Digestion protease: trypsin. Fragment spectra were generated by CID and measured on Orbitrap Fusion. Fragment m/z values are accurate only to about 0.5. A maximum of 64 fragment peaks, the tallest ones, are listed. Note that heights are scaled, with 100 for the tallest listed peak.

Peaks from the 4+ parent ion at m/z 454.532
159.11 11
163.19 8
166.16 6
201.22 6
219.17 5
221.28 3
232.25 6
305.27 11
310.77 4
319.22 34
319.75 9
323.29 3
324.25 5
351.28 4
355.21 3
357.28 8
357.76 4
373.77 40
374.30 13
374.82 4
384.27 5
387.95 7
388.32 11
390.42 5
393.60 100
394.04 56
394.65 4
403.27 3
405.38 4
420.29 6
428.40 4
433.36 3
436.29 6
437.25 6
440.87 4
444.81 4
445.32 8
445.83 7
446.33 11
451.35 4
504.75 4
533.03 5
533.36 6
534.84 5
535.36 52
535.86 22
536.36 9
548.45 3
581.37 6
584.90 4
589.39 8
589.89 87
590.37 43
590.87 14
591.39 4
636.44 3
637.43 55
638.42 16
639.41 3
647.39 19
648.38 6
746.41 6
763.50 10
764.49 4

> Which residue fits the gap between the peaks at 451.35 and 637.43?
Gap of 186.08 observed, consistent with residue mass 186.08 for tryptophan (W).

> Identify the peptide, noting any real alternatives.
#1 (+304.21)-DINVK(+304.21)WK(+304.21), firm, 99%

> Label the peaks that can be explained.
159.11: W immonium | 319.22: y2^2 | 373.77: b4^2 | 420.29: b1 | 451.35: y1 | 533.36: b2 | 535.36: y3^2 | 584.90: y4^2 | 589.89: b5^2 | 637.43: y2 | 638.42: y2+i | 647.39: b3 | 648.38: b3+i | 746.41: b4